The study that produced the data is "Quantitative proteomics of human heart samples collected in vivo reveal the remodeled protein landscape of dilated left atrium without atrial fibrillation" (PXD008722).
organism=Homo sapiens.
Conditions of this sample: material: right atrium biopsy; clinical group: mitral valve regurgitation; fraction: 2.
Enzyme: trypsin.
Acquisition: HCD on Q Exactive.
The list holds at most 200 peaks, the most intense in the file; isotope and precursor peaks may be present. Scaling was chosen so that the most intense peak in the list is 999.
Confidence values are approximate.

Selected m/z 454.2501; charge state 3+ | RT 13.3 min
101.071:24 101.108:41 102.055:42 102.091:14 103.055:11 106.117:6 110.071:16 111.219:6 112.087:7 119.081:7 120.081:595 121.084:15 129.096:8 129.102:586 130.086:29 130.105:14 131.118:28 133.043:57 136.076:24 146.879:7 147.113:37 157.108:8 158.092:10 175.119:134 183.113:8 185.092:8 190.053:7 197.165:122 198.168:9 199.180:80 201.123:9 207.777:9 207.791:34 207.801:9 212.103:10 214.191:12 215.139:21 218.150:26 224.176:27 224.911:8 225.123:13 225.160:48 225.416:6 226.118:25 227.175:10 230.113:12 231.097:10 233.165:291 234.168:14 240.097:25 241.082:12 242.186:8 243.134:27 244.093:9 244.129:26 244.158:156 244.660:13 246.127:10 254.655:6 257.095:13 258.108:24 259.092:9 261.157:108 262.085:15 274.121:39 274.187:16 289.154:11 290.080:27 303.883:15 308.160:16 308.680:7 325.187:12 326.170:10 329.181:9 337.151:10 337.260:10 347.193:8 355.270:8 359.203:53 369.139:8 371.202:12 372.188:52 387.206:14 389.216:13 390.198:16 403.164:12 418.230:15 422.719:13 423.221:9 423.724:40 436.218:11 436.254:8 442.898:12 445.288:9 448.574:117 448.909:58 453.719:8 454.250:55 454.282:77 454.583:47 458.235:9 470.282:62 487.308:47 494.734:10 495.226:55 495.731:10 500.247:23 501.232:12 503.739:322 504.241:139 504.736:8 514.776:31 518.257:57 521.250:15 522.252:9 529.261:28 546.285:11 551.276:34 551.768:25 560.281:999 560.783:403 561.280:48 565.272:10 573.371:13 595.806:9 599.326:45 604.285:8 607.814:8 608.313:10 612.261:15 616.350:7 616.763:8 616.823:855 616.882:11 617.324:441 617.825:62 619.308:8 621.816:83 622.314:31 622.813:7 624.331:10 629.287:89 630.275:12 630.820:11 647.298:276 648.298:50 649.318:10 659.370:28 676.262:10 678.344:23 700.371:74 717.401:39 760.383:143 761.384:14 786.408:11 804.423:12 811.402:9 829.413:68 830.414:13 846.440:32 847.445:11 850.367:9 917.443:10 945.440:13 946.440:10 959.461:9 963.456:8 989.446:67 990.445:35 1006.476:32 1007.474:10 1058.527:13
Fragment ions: y1 (175.12); y2 (274.19); y4 (487.31); y4++ (244.16); y5 (616.35); y5++ (308.68); y6 (717.40); y6++ (359.20); y7 (846.44); y7++ (423.72); y8 (1006.48); y8++ (503.74); y9++ (560.28); y10++ (616.82); b2 (242.19); b3 (355.27); y1-H2O (157.11); y1-NH3 (158.09); y4-NH3 (470.28); y5-NH3 (599.33); y6-NH3 (700.37); y7-NH3 (829.41); y8-NH3 (989.45); y8-H2O++ (494.73); y8-NH3++ (495.23); y9-H2O++ (551.28); y9-NH3++ (551.77); y10-H2O++ (607.81); y10-NH3++ (608.31); b2-H2O (224.18); b2-NH3 (225.16); b3-H2O (337.26); a1 (101.11); a2 (214.19); prec-NH3+++ (448.57); prec+++ (454.25); internal-LL-CO (199.18); internal-LL (227.18); internal-ET (231.10); internal-LC(+57.02)-CO (246.13); internal-C(+57.02)E-CO (262.09); internal-LC(+57.02) (274.12); internal-C(+57.02)E (290.08); internal-LLC(+57.02) (387.21); internal-LC(+57.02)E (403.16); immonium E (102.06); immonium R-NH3 (112.09); immonium C(cam) (133.04); y4++ 13C (244.66); prec-NH3+++ 13C (448.91); prec+++ 13C (454.58); y8-NH3++ 13C (495.73); y8++ 13C (504.24); y9++ 13C (560.78); y9++ 13C2 (561.28); y10++ 13C (617.32); y10++ 13C2 (617.83); y7-NH3 13C (830.41); y7 13C (847.45); y8-NH3 13C (990.45); y8 13C (1007.47)
ID: KLLC(+57.02)ETEGRVR, probability 0.99
Mass error: -0.6 ppm | Explained intensity: 57% | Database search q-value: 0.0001 | Protein: Myosin-binding protein C, cardiac-type (MYBPC3, Q14896) | Species: Homo sapiens | Observed mass: 1359.728 Da